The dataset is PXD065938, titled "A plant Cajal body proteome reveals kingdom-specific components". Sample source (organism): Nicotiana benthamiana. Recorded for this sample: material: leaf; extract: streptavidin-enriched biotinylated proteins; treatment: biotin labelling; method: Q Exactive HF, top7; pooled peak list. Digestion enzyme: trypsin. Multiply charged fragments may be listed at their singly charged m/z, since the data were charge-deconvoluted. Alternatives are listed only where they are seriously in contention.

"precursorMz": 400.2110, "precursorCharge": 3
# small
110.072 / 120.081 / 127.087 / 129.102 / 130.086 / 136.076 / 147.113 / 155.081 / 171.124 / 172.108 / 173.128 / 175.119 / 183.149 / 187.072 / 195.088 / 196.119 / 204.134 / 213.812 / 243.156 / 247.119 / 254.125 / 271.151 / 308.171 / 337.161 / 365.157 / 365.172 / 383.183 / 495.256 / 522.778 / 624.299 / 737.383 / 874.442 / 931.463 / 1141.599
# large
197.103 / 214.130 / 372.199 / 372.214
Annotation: 147.113: y1, 204.134: y2, 495.256: y4, 624.299: y5, 737.383: y6, 874.442: y7, 931.463: y8, 522.778: y9²⁺, 1141.599: y10, 155.081: b2, 129.102: y1-H2O, 130.086: y1-NH3, 127.087: a2, 110.072: imm H, 136.076: imm Y
Peptide matches:
#1 GPLGHIEYQGK, confident, 99%
Modifications: none; Formula: C54H83N15O16; Precursor error: -2.5 ppm; Explained intensity: 19%; Cleavages seen: 9 of 10; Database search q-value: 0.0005; Neutral mass: 1197.611 Da; Stretches of unproven order: Y8-Q9